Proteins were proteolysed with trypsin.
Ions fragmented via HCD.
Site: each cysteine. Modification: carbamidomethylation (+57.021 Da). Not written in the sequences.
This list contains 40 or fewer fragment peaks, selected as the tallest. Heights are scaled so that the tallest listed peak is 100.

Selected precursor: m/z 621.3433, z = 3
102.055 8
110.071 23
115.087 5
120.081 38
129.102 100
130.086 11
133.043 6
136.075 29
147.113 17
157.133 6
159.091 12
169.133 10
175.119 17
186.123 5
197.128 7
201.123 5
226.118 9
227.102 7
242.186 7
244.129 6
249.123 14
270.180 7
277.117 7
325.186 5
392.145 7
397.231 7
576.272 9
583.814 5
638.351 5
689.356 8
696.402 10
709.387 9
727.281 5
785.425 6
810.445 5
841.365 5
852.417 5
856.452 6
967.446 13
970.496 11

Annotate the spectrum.
102.055,immonium E
120.081,immonium F
129.102,b2^2
130.086,y1-NH3
147.113,y1
169.133,internal VP-CO
186.123,b3^2
197.128,internal VP
227.102,internal PE
249.123,internal EF-CO
277.117,internal EF
397.231,b7^2
583.814,y10^2
638.351,y5
689.356,y12-NH3^2
696.402,b6
709.387,y6
856.452,y7
970.496,y8

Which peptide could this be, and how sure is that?
1. KKNPEVPVNFAEFSKK [0.99]

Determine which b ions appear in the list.
b2, b3, b6 and b7.